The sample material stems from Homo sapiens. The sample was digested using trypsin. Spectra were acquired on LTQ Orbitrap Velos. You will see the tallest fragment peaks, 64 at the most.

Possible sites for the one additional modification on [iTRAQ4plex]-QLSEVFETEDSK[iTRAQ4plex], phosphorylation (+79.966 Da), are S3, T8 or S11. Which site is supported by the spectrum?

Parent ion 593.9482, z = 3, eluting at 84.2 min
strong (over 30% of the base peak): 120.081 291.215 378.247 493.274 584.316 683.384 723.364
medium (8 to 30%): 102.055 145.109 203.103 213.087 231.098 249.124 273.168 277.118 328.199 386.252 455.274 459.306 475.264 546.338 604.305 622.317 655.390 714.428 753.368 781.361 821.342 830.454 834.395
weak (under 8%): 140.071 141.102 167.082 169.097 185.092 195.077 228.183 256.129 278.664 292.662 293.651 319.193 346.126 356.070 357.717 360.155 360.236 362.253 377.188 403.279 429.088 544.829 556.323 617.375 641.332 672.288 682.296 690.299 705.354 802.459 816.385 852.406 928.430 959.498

It is S3, and not T8, that fits y5 at 723.364, b5 at 781.361 and y6 at 852.406. A modification at S3 accounts for y2 at 378.247, y3 at 493.274 and y5 at 723.364, whereas one at S11 does not. S3 bears the modification, and the peptide is [iTRAQ4plex]-QLS[Phospho]EVFETEDSK[iTRAQ4plex].

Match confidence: 99%
What each peak is: 102.055 [E immonium], 120.081 [F immonium], 145.109 [whole tag], 203.103 [internal ET-CO], 213.087 [internal ET-H2O], 231.098 [internal ET], 249.124 [internal FE-CO], 273.168 [b1], 277.118 [internal FE], 291.215 [y1], 346.126 [internal TED], 360.236 [y2-H2O], 378.247 [y2], 386.252 [b2], 455.274 [b3-H3PO4], 475.264 [y3-H2O], 493.274 [y3], 584.316 [b4-H3PO4], 604.305 [y4-H2O], 622.317 [y4], 682.296 [b4], 683.384 [b5-H3PO4], 705.354 [y5-H2O], 723.364 [y5], 753.368 [a5], 781.361 [b5], 830.454 [b6-H3PO4], 834.395 [y6-H2O], 852.406 [y6], 928.430 [b6], 959.498 [b7-H3PO4]